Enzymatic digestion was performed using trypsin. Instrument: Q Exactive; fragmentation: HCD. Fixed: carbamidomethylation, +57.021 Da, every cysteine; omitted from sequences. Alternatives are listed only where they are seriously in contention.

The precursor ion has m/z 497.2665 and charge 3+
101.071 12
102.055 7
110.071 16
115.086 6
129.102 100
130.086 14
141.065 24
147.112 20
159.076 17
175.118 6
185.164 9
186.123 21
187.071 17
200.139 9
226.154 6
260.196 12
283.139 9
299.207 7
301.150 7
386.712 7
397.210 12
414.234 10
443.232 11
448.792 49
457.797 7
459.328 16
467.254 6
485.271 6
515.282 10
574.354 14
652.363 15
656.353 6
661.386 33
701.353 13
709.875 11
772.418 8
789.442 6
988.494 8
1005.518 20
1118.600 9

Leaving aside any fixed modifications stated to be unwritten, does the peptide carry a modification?
No, none to report.

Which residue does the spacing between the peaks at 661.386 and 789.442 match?
Subtraction gives 128.056, which matches the residue mass of glutamine (Q) (128.059).

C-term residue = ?
The residue is lysine (K).

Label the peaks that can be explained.
147.11,y1
260.20,y2
459.33,y4
574.35,y5
661.39,y6
789.44,y7
1005.52,y9
1118.60,y10
652.36,y12 2+
709.88,y13 2+
187.07,b2
485.27,b5
129.10,y1-H2O
130.09,y1-NH3
772.42,y7-NH3
386.71,y7-NH3 2+
988.49,y9-NH3
159.08,a2
186.12,internal GK
200.14,internal AK
299.21,internal GKI
301.15,internal DGK
414.23,internal DGKI
101.07,imm(Q)
102.06,imm(E)

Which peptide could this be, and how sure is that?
{"ADGKISEQSDAKLK": 0.99}

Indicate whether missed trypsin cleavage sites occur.
2, C-terminal to K4 and K12.